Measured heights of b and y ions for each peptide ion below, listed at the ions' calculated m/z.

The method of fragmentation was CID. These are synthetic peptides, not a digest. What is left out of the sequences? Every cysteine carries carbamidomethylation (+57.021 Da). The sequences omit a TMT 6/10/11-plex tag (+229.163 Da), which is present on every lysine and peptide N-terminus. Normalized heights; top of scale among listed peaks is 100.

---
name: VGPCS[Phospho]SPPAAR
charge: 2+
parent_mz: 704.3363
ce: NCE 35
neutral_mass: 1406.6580
masses: [246.156, 256.153, 299.669, 317.193, 329.239, 383.168, 386.260, 414.246, 463.184, 483.313, 511.299, 540.221, 598.331, 643.344, 765.329, 810.342, 897.374, 925.360, 994.427, 1022.413, 1079.434, 1162.516, 1233.554]
heights: [5, 2, 2, 3, 36, 1, 18, 9, 6, 13, 86, 3, 100, 14, 6, 9, 7, 6, 3, 9, 26, 9, 15]
ann: ["y2+", "y5++", "y6++", "y3+", "b1+", "y7++", "b2+", "y4+", "y8++", "b3+", "y5+", "y10++", "y6+", "b4+", "y7+", "b5+", "b6+", "y8+", "b7+", "y9+", "y10+", "b9+", "b10+"]

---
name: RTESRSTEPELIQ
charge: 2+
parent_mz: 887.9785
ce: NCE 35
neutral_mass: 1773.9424
masses: [386.271, 487.319, 502.287, 524.291, 580.301, 588.812, 599.340, 616.362, 637.339, 644.823, 701.860, 703.394, 728.383, 758.402, 814.944, 829.430, 859.495, 916.462, 1047.574, 1072.563, 1159.595, 1176.617, 1288.638, 1389.686]
heights: [8, 4, 4, 3, 13, 39, 22, 23, 5, 3, 85, 4, 8, 55, 100, 3, 9, 1, 3, 2, 48, 17, 3, 8]
ann: ["b1+", "b2+", "y4+", "b7++", "y10++", "b8++", "y5+", "b3+", "b9++", "y11++", "b10++", "b4+", "y6+", "b11++", "b12++", "y7+", "b5+", "y8+", "b7+", "y9+", "y10+", "b8+", "y11+", "y12+"]

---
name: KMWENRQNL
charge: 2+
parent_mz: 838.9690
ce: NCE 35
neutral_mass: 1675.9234
masses: [517.299, 530.305, 574.320, 587.428, 644.347, 652.371, 716.400, 718.469, 773.390, 904.548, 959.469, 1033.590, 1090.510, 1147.633]
heights: [4, 3, 4, 19, 58, 30, 16, 12, 100, 9, 10, 51, 21, 4]
ann: ["b4++", "y4+", "b5++", "b1+", "y5+", "b6++", "b7++", "b2+", "y6+", "b3+", "y7+", "b4+", "y8+", "b5+"]

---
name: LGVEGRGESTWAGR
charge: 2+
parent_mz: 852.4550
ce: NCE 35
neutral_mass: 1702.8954
masses: [303.178, 343.254, 400.276, 489.257, 499.344, 514.290, 538.765, 590.305, 603.286, 608.330, 628.387, 677.337, 681.331, 685.408, 701.370, 736.888, 765.399, 806.379, 841.509, 863.401, 898.531, 1027.573, 1076.523, 1114.605, 1205.566, 1215.653, 1401.732, 1472.770, 1529.791]
heights: [2, 23, 20, 11, 30, 5, 23, 11, 5, 11, 100, 98, 11, 7, 32, 18, 59, 14, 14, 36, 9, 77, 59, 5, 7, 9, 2, 5, 36]
ann: ["y3+", "b1+", "b2+", "y4+", "b3+", "b8++", "y10++", "y5+", "y11++", "b10++", "b4+", "y6+", "y13++", "b5+", "b11++", "b12++", "b13++", "y7+", "b6+", "y8+", "b7+", "b8+", "y10+", "b9+", "y11+", "b10+", "b11+", "b12+", "b13+"]

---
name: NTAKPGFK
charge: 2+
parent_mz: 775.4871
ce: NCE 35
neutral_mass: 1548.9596
masses: [344.213, 376.276, 437.282, 445.261, 485.808, 514.319, 516.298, 517.842, 523.344, 553.360, 580.366, 587.853, 603.884, 677.418, 873.556, 1027.630, 1034.676, 1105.713, 1174.698, 1206.761]
heights: [5, 15, 4, 7, 2, 2, 7, 7, 10, 4, 4, 8, 9, 100, 66, 6, 11, 7, 6, 5]
ann: ["b1+", "y1+", "b4++", "b2+", "b5++", "b6++", "b3+", "y5++", "y2+", "y6++", "y3+", "b7++", "y7++", "y4+", "b4+", "b6+", "y5+", "y6+", "b7+", "y7+"]

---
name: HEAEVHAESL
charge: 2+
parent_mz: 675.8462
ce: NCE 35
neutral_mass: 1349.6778
masses: [348.177, 367.229, 398.214, 419.214, 466.743, 496.272, 502.262, 556.273, 567.309, 610.299, 655.341, 696.351, 795.420, 855.421, 932.479, 984.463, 1003.516]
heights: [1, 2, 2, 1, 45, 4, 29, 12, 100, 54, 10, 20, 31, 2, 10, 1, 2]
ann: ["y3+", "b1+", "b5++", "y4+", "b6++", "b2+", "b7++", "y5+", "b3+", "b9++", "y6+", "b4+", "b5+", "y8+", "b6+", "y9+", "b7+"]

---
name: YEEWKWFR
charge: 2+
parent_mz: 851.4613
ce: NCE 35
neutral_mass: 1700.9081
masses: [322.187, 393.234, 433.266, 508.267, 522.276, 526.306, 590.827, 597.832, 651.319, 655.348, 690.871, 764.405, 837.398, 865.525, 1051.604, 1180.646, 1194.656, 1309.689, 1380.735, 1527.804]
heights: [3, 18, 5, 18, 55, 25, 28, 44, 75, 10, 36, 74, 15, 18, 100, 46, 30, 35, 15, 41]
ann: ["y2+", "b1+", "y4++", "y3+", "b2+", "y5++", "y6++", "b5++", "b3+", "y7++", "b6++", "b7++", "b4+", "y4+", "y5+", "y6+", "b5+", "y7+", "b6+", "b7+"]

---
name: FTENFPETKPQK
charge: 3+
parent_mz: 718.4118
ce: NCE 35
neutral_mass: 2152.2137
masses: [301.197, 376.276, 377.239, 478.286, 479.826, 504.334, 530.350, 594.871, 601.387, 607.329, 643.398, 721.372, 773.953, 776.924, 825.451, 838.475, 868.440, 888.998, 958.645, 965.493, 1059.693, 1094.536, 1188.735, 1195.583, 1285.788, 1552.841]
heights: [1, 20, 15, 7, 9, 3, 37, 2, 100, 23, 49, 13, 23, 96, 2, 11, 32, 45, 5, 1, 6, 19, 3, 5, 11, 1]
ann: ["y3++", "y1+", "b1+", "b2+", "y4++", "y2+", "y5++", "y6++", "y3+", "b3+", "y7++", "b4+", "y9++", "b9++", "b10++", "y10++", "b5+", "y11++", "y4+", "b6+", "y5+", "b7+", "y6+", "b8+", "y7+", "b9+"]

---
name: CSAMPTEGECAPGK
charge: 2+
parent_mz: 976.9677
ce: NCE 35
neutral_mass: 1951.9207
masses: [376.276, 390.201, 433.297, 477.233, 530.350, 538.766, 548.270, 589.290, 601.387, 637.816, 679.310, 703.336, 761.418, 776.363, 782.371, 877.411, 890.460, 947.482, 1006.453, 1063.475, 1076.524, 1177.572, 1192.518, 1274.625, 1352.548, 1405.665, 1423.585, 1476.702, 1520.638, 1563.734, 1577.660]
heights: [16, 15, 4, 21, 84, 3, 65, 2, 11, 5, 93, 1, 22, 3, 3, 8, 4, 42, 26, 3, 10, 4, 17, 100, 12, 14, 28, 5, 1, 6, 4]
ann: ["y1+", "b1+", "y2+", "b2+", "y3+", "y8++", "b3+", "y9++", "y4+", "y10++", "b4+", "y11++", "y5+", "b5+", "y13++", "b6+", "y6+", "y7+", "b7+", "b8+", "y8+", "y9+", "b9+", "y10+", "b10+", "y11+", "b11+", "y12+", "b12+", "y13+", "b13+"]

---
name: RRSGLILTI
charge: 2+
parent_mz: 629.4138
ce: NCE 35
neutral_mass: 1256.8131
masses: [233.150, 343.717, 386.271, 400.259, 456.801, 513.343, 542.372, 563.867, 572.402, 872.556, 912.594]
heights: [2, 3, 5, 3, 8, 22, 20, 29, 100, 5, 1]
ann: ["y2+", "b4++", "b1+", "b5++", "b6++", "b7++", "b2+", "b8++", "y5+", "y8+", "b6+"]